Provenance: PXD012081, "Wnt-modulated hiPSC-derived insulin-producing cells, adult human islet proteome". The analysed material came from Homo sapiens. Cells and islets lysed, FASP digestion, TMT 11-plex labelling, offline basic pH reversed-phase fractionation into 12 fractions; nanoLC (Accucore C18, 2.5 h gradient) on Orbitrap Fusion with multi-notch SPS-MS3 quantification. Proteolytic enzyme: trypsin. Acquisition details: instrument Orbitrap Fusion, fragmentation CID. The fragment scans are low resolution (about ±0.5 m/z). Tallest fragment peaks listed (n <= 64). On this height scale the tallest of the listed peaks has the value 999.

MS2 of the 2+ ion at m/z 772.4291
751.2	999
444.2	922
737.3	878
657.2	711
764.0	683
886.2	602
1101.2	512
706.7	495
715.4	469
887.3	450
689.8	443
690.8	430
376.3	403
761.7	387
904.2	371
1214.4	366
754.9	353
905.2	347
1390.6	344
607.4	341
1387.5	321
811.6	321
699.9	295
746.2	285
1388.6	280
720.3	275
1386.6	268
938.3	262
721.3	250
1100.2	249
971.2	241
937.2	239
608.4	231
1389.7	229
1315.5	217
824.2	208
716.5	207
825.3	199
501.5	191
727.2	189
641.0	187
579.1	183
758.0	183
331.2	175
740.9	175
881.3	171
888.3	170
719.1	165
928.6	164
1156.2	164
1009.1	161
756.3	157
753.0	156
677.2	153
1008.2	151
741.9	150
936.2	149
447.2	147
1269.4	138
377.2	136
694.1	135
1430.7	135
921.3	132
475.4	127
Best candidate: [TMT6plex]-TIYIC[Carbamidomethyl]QFLTR, 90%
Modified residues: a TMT 6/10/11-plex tag on the N-terminus and carbamidomethylation on C5 | Chemical formula: C68[13C]4H115N16[15N]O18S | Cleavages seen: 4 of 9 | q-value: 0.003 | Taxon: Homo sapiens
Fragment annotation: 824.2: y6 | 331.2: b1 +[TMT6plex]-T | 444.2: b2 +I | 607.4: b3 +Y | 720.3: b4 +I